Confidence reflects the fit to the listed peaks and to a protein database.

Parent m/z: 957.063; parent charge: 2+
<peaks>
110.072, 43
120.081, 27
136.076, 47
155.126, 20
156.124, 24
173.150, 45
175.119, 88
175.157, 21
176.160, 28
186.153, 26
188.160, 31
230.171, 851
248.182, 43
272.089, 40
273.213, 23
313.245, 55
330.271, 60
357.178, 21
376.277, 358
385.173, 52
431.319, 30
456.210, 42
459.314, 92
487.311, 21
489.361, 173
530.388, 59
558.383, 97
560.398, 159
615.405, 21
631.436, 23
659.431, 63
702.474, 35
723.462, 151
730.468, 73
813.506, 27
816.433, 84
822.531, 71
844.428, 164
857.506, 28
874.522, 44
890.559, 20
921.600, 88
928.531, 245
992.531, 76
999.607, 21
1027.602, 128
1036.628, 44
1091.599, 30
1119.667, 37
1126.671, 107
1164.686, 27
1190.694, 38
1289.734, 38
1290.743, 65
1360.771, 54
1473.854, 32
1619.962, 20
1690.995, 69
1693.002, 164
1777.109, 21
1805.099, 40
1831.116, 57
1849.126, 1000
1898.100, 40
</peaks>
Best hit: K[TMT6plex]TVTAM[Oxidation]DVVYALK[TMT6plex] (confidence 0.65); [TMT6plex]-KTVTAM[Oxidation]DVVYALK[TMT6plex] (confidence 0.30)
The doubt is over which residue is modified.
Protein match: Histone H4 (H4C1, P62805) | Protein positions: 80-92 | Precursor neutral mass: 1912.111 Da
Annotated peaks for the leading candidate:
mz,ion
230.171,tag ion
376.277,y1
928.531,b7-CH4SO
489.361,y2
560.398,y3
723.462,y4
1027.602,b8-CH4SO
1126.671,b9-CH4SO
558.383,b3
459.314,b2
921.600,y6
992.531,b7
730.468,b5
822.531,y5
659.431,b4
330.271,a1
530.388,a3
1360.771,b11-CH4SO
136.076,immonium Y
1036.628,y7
1289.734,b10-CH4SO
1190.694,y9-CH4SO
1119.667,y8-CH4SO
702.474,a5
1473.854,b12-CH4SO
431.319,a2
1091.599,b8
813.506,b6-CH4SO
631.436,a4

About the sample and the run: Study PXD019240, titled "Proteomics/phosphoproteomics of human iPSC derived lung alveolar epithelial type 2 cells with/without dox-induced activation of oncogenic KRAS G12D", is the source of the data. Organism of origin: Homo sapiens. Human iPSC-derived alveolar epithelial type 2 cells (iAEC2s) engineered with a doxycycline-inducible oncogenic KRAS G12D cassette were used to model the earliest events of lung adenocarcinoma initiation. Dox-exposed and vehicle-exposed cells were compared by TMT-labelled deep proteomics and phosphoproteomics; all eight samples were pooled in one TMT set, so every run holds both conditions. The sample: strain: iPSC line with NKX2-1 GFP and SFTPC tdTomato reporters; material: iPSC-derived alveolar epithelial type 2 cells; genotype: doxycycline-inducible KRAS G12D in AAVS1; extract: whole proteome; tmt mix: doxycycline vs vehicle. Cleavage enzyme: trypsin. Which instrument? Q Exactive HF-X. Fragment peaks have been charge-reduced to 1+ wherever their charge could be determined.